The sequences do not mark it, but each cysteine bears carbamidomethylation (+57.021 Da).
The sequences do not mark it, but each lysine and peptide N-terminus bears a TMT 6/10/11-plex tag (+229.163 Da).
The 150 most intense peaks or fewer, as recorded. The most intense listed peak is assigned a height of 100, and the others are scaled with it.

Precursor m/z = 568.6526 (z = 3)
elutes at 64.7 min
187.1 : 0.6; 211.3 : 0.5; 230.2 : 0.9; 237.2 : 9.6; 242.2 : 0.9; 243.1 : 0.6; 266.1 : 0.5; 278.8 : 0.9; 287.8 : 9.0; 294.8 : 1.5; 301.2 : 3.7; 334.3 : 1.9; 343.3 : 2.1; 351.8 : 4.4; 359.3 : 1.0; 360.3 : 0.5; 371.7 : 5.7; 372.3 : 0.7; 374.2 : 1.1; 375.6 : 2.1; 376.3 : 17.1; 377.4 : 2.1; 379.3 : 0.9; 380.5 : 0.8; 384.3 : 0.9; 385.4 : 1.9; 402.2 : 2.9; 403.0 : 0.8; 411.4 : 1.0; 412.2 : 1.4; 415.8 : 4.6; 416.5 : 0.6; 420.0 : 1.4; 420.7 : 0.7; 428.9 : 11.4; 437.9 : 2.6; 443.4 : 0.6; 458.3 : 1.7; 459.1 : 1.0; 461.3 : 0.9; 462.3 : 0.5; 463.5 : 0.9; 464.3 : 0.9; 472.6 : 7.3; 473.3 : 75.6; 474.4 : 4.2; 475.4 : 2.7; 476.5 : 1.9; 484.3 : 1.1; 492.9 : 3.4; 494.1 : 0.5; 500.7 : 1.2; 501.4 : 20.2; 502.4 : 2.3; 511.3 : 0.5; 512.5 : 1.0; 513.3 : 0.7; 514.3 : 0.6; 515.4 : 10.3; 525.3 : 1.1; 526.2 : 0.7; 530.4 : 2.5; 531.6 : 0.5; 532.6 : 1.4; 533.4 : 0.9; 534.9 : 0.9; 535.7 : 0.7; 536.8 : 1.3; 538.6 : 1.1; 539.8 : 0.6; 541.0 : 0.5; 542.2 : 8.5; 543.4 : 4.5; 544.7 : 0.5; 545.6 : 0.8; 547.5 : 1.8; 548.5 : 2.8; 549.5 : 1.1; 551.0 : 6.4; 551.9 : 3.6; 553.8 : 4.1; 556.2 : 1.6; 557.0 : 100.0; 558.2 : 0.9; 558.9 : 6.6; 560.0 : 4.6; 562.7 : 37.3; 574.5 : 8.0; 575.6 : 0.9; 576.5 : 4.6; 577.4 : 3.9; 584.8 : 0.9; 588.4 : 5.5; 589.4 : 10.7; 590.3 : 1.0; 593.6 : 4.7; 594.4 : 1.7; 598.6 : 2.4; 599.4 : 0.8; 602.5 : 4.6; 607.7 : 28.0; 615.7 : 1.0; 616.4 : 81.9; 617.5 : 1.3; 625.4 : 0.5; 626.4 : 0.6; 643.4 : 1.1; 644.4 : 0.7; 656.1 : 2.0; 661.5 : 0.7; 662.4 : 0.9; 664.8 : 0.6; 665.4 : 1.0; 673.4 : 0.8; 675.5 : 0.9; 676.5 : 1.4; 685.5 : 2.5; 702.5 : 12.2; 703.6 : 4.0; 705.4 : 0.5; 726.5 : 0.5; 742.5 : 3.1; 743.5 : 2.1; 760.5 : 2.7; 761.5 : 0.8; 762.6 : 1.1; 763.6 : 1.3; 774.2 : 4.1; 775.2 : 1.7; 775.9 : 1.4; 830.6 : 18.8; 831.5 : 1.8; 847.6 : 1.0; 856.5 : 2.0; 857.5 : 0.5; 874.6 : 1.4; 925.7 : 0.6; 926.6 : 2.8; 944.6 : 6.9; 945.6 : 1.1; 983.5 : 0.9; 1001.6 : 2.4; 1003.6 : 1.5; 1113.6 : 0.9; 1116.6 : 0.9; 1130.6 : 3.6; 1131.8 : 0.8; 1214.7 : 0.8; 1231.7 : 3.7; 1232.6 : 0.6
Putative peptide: EVMLQNGETPK
Confidence in the match: 99%
Modified residues: only the fixed ones
Formula: C68[13C]8H128N16[15N]2O23S
Precursor error: +1.8 ppm
Share of listed intensity explained: 70%
Organism: Homo sapiens
Neutral mass: 1702.936 Da
Annotated peaks: b8-H2O++ = 557.0, b9++ = 616.4, y2 = 473.3, prec-H2O+++ = 562.7, b9-H2O++ = 607.7, b7++ = 501.4, b5 = 830.6, y1 = 376.3, b4 = 702.5, y6-H2O++ = 428.9, b3 = 589.4, y2++ = 237.2, y3++ = 287.8, y3 = 574.5, b6 = 944.6, b5++ = 415.8, y2 M+1 = 474.4, b9 = 1231.7, b8 = 1130.6, y5-H2O = 742.5, b6-H2O = 926.6, y5 = 760.5, y6++ = 437.9, b7 = 1001.6, y1 M+1 = 377.4, y6-H2O = 856.5, b5 M+1 = 831.5, b6 M+1 = 945.6, b3 M+1 = 590.3, y3 M+1 = 575.6, b8 M+1 = 1131.8, y5 M+1 = 761.5, b9 M+1 = 1232.6, y6-H2O M+1 = 857.5

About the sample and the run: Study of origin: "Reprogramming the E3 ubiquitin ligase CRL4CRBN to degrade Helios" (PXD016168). This one is from Homo sapiens. Experimental condition: run type: fraction series; strain: Jurkat; material: cells; health: T-cell acute lymphoblastic leukemia cell line; time: 4 hours; tmt channels: vehicle (DMSO) x3, ALV1 1 µM, ALV2 1 µM; fraction: 21. The enzyme used for digestion was trypsin. Acquisition details: instrument Orbitrap Fusion Lumos, fragmentation CID. MS2 resolution: low (0.5 m/z tolerance).